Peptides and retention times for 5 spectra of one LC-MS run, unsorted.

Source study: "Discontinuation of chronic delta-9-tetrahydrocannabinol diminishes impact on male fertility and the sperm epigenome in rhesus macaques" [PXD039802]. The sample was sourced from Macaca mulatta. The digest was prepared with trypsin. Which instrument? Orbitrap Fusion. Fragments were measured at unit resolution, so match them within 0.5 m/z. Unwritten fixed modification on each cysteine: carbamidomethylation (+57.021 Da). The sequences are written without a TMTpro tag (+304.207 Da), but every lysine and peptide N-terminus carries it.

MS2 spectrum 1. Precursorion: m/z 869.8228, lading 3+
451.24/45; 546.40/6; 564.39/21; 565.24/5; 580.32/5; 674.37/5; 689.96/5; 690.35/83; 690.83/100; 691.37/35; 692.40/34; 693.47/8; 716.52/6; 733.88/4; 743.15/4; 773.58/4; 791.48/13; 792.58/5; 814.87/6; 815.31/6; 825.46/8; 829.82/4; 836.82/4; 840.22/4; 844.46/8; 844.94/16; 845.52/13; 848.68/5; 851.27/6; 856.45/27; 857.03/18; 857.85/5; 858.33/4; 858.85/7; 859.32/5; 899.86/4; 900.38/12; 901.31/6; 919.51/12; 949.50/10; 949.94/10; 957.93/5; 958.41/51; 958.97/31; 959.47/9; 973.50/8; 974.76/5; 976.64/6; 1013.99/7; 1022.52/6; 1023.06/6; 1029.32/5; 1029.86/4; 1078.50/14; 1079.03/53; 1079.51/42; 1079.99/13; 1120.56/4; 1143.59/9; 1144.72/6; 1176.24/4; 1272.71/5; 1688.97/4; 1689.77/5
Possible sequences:
1. LQGLQEGLESDDVQVQIK (prob. 99%)
What each peak is:
451.24/45 (y1); 546.40/6 (unassigned); 564.39/21 (y2); 565.24/5 (y2 isotope); 580.32/5 (unassigned); 674.37/5 (y3-H2O); 689.96/5 (unassigned); 690.35/83 (unassigned); 690.83/100 (unassigned); 691.37/35 (unassigned); 692.40/34 (y3); 693.47/8 (y3 isotope); 716.52/6 (b4); 733.88/4 (unassigned); 743.15/4 (unassigned); 773.58/4 (unassigned); 791.48/13 (y4); 792.58/5 (y4 isotope); 814.87/6 (unassigned); 815.31/6 (unassigned); 825.46/8 (unassigned); 829.82/4 (unassigned); 836.82/4 (unassigned); 840.22/4 (unassigned); 844.46/8 (b5); 844.94/16 (b13++); 845.52/13 (unassigned); 848.68/5 (unassigned); 851.27/6 (unassigned); 856.45/27 (unassigned); 857.03/18 (unassigned); 857.85/5 (unassigned); 858.33/4 (unassigned); 858.85/7 (unassigned); 859.32/5 (unassigned); 899.86/4 (b14-H2O++); 900.38/12 (unassigned); 901.31/6 (unassigned); 919.51/12 (y5); 949.50/10 (b15-H2O++); 949.94/10 (unassigned); 957.93/5 (unassigned); 958.41/51 (b15++); 958.97/31 (unassigned); 959.47/9 (unassigned); 973.50/8 (b6); 974.76/5 (unassigned); 976.64/6 (unassigned); 1013.99/7 (unassigned); 1022.52/6 (unassigned); 1023.06/6 (unassigned); 1029.32/5 (unassigned); 1029.86/4 (unassigned); 1078.50/14 (unassigned); 1079.03/53 (b17++); 1079.51/42 (unassigned); 1079.99/13 (unassigned); 1120.56/4 (unassigned); 1143.59/9 (b8); 1144.72/6 (b8 isotope); 1176.24/4 (unassigned); 1272.71/5 (b9); 1688.97/4 (unassigned); 1689.77/5 (unassigned)
tR = 96.3 min

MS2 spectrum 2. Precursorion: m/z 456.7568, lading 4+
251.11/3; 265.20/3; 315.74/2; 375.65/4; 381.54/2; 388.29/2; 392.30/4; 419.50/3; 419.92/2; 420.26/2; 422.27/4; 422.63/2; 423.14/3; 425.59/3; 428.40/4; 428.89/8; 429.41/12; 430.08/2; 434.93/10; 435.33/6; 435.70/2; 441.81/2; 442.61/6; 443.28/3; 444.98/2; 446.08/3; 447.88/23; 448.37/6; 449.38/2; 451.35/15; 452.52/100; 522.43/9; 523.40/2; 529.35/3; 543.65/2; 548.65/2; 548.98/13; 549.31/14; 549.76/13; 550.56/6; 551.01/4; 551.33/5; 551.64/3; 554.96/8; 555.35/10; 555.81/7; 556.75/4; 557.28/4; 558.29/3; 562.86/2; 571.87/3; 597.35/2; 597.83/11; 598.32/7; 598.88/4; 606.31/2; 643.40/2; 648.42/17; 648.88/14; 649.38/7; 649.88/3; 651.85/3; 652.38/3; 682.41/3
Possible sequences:
1. SHTNRLECAK (prob. 95%)
What each peak is:
251.11/3 (unassigned); 265.20/3 (unassigned); 315.74/2 (unassigned); 375.65/4 (unassigned); 381.54/2 (unassigned); 388.29/2 (unassigned); 392.30/4 (b1); 419.50/3 (unassigned); 419.92/2 (unassigned); 420.26/2 (unassigned); 422.27/4 (unassigned); 422.63/2 (unassigned); 423.14/3 (unassigned); 425.59/3 (unassigned); 428.40/4 (unassigned); 428.89/8 (unassigned); 429.41/12 (unassigned); 430.08/2 (unassigned); 434.93/10 (b8+++); 435.33/6 (unassigned); 435.70/2 (unassigned); 441.81/2 (unassigned); 442.61/6 (unassigned); 443.28/3 (unassigned); 444.98/2 (unassigned); 446.08/3 (unassigned); 447.88/23 (unassigned); 448.37/6 (unassigned); 449.38/2 (unassigned); 451.35/15 (y1); 452.52/100 (parent-H2O++++); 522.43/9 (y2); 523.40/2 (y2 isotope); 529.35/3 (b2); 543.65/2 (unassigned); 548.65/2 (unassigned); 548.98/13 (unassigned); 549.31/14 (unassigned); 549.76/13 (unassigned); 550.56/6 (unassigned); 551.01/4 (unassigned); 551.33/5 (unassigned); 551.64/3 (unassigned); 554.96/8 (unassigned); 555.35/10 (unassigned); 555.81/7 (unassigned); 556.75/4 (unassigned); 557.28/4 (unassigned); 558.29/3 (unassigned); 562.86/2 (unassigned); 571.87/3 (unassigned); 597.35/2 (unassigned); 597.83/11 (y7++); 598.32/7 (unassigned); 598.88/4 (unassigned); 606.31/2 (unassigned); 643.40/2 (unassigned); 648.42/17 (y8++); 648.88/14 (unassigned); 649.38/7 (unassigned); 649.88/3 (unassigned); 651.85/3 (unassigned); 652.38/3 (unassigned); 682.41/3 (y3)
tR = 37.1 min

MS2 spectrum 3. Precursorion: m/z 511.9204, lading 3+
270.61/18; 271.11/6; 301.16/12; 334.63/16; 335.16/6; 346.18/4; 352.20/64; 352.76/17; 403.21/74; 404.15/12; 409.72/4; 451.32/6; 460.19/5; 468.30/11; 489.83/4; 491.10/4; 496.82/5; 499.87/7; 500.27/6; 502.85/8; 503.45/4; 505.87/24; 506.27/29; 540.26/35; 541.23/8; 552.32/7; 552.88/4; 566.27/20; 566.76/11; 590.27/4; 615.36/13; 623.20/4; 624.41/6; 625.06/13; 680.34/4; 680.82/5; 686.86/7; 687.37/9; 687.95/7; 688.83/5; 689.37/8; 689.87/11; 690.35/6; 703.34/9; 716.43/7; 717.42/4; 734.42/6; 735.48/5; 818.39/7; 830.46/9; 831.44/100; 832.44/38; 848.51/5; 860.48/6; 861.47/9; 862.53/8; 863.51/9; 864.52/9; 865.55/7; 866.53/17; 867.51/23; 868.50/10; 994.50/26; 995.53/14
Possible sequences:
1. YFTDYHGNGR (prob. 99%)
What each peak is:
270.61/18 (y5++); 271.11/6 (unassigned); 301.16/12 (unassigned); 334.63/16 (unassigned); 335.16/6 (unassigned); 346.18/4 (y3); 352.20/64 (y6++); 352.76/17 (unassigned); 403.21/74 (y4); 404.15/12 (y4 isotope); 409.72/4 (y7++); 451.32/6 (unassigned); 460.19/5 (y8++); 468.30/11 (b1); 489.83/4 (unassigned); 491.10/4 (unassigned); 496.82/5 (unassigned); 499.87/7 (unassigned); 500.27/6 (unassigned); 502.85/8 (unassigned); 503.45/4 (unassigned); 505.87/24 (unassigned); 506.27/29 (parent-H2O+++); 540.26/35 (y5); 541.23/8 (y5 isotope); 552.32/7 (unassigned); 552.88/4 (unassigned); 566.27/20 (b6++); 566.76/11 (unassigned); 590.27/4 (unassigned); 615.36/13 (b2); 623.20/4 (unassigned); 624.41/6 (unassigned); 625.06/13 (unassigned); 680.34/4 (b9++); 680.82/5 (unassigned); 686.86/7 (unassigned); 687.37/9 (unassigned); 687.95/7 (unassigned); 688.83/5 (unassigned); 689.37/8 (unassigned); 689.87/11 (unassigned); 690.35/6 (unassigned); 703.34/9 (y6); 716.43/7 (b3); 717.42/4 (b3 isotope); 734.42/6 (unassigned); 735.48/5 (unassigned); 818.39/7 (y7); 830.46/9 (unassigned); 831.44/100 (b4); 832.44/38 (b4 isotope); 848.51/5 (unassigned); 860.48/6 (unassigned); 861.47/9 (unassigned); 862.53/8 (unassigned); 863.51/9 (unassigned); 864.52/9 (unassigned); 865.55/7 (unassigned); 866.53/17 (unassigned); 867.51/23 (unassigned); 868.50/10 (unassigned); 994.50/26 (b5); 995.53/14 (b5 isotope)
tR = 46.4 min

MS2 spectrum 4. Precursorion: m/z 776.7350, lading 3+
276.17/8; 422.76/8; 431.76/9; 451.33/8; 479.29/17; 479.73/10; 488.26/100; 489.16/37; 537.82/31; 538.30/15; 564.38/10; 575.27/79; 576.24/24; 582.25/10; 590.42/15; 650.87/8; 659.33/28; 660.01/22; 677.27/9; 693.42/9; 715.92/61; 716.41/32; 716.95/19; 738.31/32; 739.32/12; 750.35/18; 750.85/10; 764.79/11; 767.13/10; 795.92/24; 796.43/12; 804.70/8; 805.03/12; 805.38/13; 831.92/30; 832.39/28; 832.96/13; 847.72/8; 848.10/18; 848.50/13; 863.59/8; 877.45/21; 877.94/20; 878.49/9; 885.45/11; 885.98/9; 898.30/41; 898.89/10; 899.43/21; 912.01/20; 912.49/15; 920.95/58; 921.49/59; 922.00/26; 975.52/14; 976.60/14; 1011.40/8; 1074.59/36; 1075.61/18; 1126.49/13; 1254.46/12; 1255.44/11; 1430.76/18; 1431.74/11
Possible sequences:
1. TAIGNTLVQDICYSPDTR (prob. 99%)
What each peak is:
276.17/8 (y2); 422.76/8 (unassigned); 431.76/9 (unassigned); 451.33/8 (unassigned); 479.29/17 (unassigned); 479.73/10 (unassigned); 488.26/100 (y4); 489.16/37 (y4 isotope); 537.82/31 (b8++); 538.30/15 (unassigned); 564.38/10 (unassigned); 575.27/79 (y5); 576.24/24 (y5 isotope); 582.25/10 (unassigned); 590.42/15 (b3); 650.87/8 (unassigned); 659.33/28 (b10++); 660.01/22 (unassigned); 677.27/9 (y11++); 693.42/9 (unassigned); 715.92/61 (b11++); 716.41/32 (unassigned); 716.95/19 (unassigned); 738.31/32 (y6); 739.32/12 (y6 isotope); 750.35/18 (unassigned); 750.85/10 (unassigned); 764.79/11 (unassigned); 767.13/10 (unassigned); 795.92/24 (b12++); 796.43/12 (unassigned); 804.70/8 (unassigned); 805.03/12 (unassigned); 805.38/13 (unassigned); 831.92/30 (unassigned); 832.39/28 (y14-H2O++); 832.96/13 (unassigned); 847.72/8 (unassigned); 848.10/18 (unassigned); 848.50/13 (unassigned); 863.59/8 (unassigned); 877.45/21 (b13++); 877.94/20 (unassigned); 878.49/9 (unassigned); 885.45/11 (unassigned); 885.98/9 (unassigned); 898.30/41 (y7); 898.89/10 (unassigned); 899.43/21 (unassigned); 912.01/20 (b14-H2O++); 912.49/15 (unassigned); 920.95/58 (b14++); 921.49/59 (unassigned); 922.00/26 (unassigned); 975.52/14 (b7); 976.60/14 (unassigned); 1011.40/8 (y8); 1074.59/36 (b8); 1075.61/18 (b8 isotope); 1126.49/13 (y9); 1254.46/12 (y10); 1255.44/11 (y10 isotope); 1430.76/18 (b11); 1431.74/11 (b11 isotope)
tR = 89.3 min

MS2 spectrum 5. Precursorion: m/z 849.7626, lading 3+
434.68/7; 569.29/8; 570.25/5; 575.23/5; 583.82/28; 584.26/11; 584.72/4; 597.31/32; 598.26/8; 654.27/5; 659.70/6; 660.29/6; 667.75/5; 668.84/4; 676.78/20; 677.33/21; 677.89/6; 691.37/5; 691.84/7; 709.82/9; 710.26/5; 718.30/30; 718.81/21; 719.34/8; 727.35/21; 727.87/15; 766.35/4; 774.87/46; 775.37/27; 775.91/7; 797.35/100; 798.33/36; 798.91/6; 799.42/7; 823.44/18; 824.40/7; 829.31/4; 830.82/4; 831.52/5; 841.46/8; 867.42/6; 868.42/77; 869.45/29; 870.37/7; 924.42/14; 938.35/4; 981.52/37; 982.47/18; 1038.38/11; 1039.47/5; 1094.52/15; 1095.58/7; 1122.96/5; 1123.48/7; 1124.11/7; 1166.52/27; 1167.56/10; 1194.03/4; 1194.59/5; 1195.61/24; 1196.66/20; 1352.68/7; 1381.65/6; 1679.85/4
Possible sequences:
1. YEPETNQWTLIAPMHEQR (prob. 99%)
What each peak is:
434.68/7 (y7++); 569.29/8 (y4); 570.25/5 (unassigned); 575.23/5 (unassigned); 583.82/28 (b7++); 584.26/11 (unassigned); 584.72/4 (unassigned); 597.31/32 (b2); 598.26/8 (unassigned); 654.27/5 (unassigned); 659.70/6 (unassigned); 660.29/6 (unassigned); 667.75/5 (unassigned); 668.84/4 (unassigned); 676.78/20 (b8++); 677.33/21 (unassigned); 677.89/6 (unassigned); 691.37/5 (unassigned); 691.84/7 (y11++); 709.82/9 (unassigned); 710.26/5 (unassigned); 718.30/30 (b9-H2O++); 718.81/21 (unassigned); 719.34/8 (unassigned); 727.35/21 (b9++); 727.87/15 (unassigned); 766.35/4 (unassigned); 774.87/46 (b10-H2O++); 775.37/27 (unassigned); 775.91/7 (unassigned); 797.35/100 (y6); 798.33/36 (y6 isotope); 798.91/6 (unassigned); 799.42/7 (unassigned); 823.44/18 (b4); 824.40/7 (b4 isotope); 829.31/4 (unassigned); 830.82/4 (unassigned); 831.52/5 (b11-H2O++); 841.46/8 (unassigned); 867.42/6 (unassigned); 868.42/77 (y7); 869.45/29 (y7 isotope); 870.37/7 (unassigned); 924.42/14 (b5); 938.35/4 (unassigned); 981.52/37 (y8); 982.47/18 (y8 isotope); 1038.38/11 (b6); 1039.47/5 (b6 isotope); 1094.52/15 (y9); 1095.58/7 (y9 isotope); 1122.96/5 (unassigned); 1123.48/7 (b16++); 1124.11/7 (unassigned); 1166.52/27 (b7); 1167.56/10 (b7 isotope); 1194.03/4 (unassigned); 1194.59/5 (unassigned); 1195.61/24 (y10); 1196.66/20 (y10 isotope); 1352.68/7 (b8); 1381.65/6 (y11); 1679.85/4 (b11)
tR = 85.1 min